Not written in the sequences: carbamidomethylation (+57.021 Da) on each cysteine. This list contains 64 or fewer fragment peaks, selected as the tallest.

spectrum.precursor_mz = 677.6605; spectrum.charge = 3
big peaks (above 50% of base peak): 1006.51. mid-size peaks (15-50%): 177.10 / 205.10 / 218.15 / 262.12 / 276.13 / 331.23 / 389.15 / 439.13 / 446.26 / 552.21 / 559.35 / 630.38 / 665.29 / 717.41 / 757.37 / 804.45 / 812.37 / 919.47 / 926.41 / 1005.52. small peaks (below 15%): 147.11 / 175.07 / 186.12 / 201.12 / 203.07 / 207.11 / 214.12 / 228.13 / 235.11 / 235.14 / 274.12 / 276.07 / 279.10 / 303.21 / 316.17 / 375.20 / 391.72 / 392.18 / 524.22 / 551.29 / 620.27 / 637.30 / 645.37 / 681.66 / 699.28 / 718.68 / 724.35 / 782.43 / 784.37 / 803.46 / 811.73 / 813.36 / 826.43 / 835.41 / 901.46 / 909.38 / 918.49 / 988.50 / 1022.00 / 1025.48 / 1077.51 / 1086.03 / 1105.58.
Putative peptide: ICDYLFNVSDSSALN(deam)LAK
Posterior probability: 99%
Modified residues: deamidation on N15 | Calculated monoisotopic mass: 2029.9667 Da | Mass error: -3.4 ppm | Matched intensity: 70% | Bond coverage: 16 of 17 | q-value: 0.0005 | Source protein: Double-stranded RNA-specific adenosine deaminase (ADAR, P55265) | Location: 303-320 | Organism: Homo sapiens | Observed mass: 2029.960 Da | Stretches of unproven order: I1-C2
Interpreted peaks: y1 at 147.11; y2 at 218.15; y3 at 331.23; y4 at 446.26; y5 at 559.35; y6 at 630.38; y7 at 717.41; y8 at 804.45; y9 at 919.47; y10 at 1006.51; y11 at 1105.58; b2 at 274.12; b3 at 389.15; b4 at 552.21; b5 at 665.29; b6 at 812.37; b7 at 926.41; b8 at 1025.48; y2-NH3 at 201.12; y9-H2O at 901.46; y10-H2O at 988.50; b7-NH3 at 909.38; a4 at 524.22; a5 at 637.30; a6 at 784.37; int(SS) at 175.07; int(NV-CO) at 186.12; int(SD) at 203.07; int(NV) at 214.12; int(FN) at 262.12; int(CD) at 276.07; int(DY) at 279.10; int(LFN) at 375.20; int(DYL) at 392.18; int(CDY) at 439.13

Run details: This one is from Homo sapiens. Experimental condition: strain: HEK-293T; material: cells. Cleaved with trypsin. The instrument was Q Exactive, and the fragmentation method was HCD.